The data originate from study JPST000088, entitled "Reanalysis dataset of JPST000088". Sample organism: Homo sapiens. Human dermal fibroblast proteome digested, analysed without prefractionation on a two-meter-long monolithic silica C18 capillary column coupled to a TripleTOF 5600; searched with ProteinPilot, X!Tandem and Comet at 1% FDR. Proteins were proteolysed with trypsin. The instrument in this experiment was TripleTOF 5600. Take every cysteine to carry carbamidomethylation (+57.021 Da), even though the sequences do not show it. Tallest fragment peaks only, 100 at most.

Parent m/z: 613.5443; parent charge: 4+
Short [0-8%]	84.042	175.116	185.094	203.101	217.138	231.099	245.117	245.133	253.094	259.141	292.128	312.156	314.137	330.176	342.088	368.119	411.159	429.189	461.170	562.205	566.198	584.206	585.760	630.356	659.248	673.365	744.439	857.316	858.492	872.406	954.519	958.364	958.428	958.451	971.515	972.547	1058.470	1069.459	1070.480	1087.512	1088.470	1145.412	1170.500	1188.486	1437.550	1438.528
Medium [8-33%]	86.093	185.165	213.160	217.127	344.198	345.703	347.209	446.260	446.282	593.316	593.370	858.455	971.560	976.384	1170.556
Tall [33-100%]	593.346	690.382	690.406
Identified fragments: {"175.12": "y1", "347.21": "y3", "593.35": "y5", "690.38": "y6", "345.70": "y6^2", "213.16": "b2", "958.43": "b8", "1088.47": "b19^2", "259.14": "y2-17", "330.18": "y3-17", "673.37": "y6-17", "1069.46": "b9-18", "1170.50": "b10-18", "585.76": "b10-18^2", "185.17": "a2", "344.20": "internal PFV", "368.12": "internal HDD", "429.19": "internal YQH"}
Candidates:
* LVYQHDDSETTEDDIPFVATR - 0.90
Formula: C106H159N27O40
Theoretical neutral mass: 2450.1238 Da
Error: +9.9 ppm
Explained intensity: 37%
From protein: Chondroitin sulfate proteoglycan 4 (CSPG4, Q6UVK1)
Position in protein: 970-990
Species: Homo sapiens
Residues whose order the peaks leave open: L1-V2, Y3-S8, E9-I15, F17-V18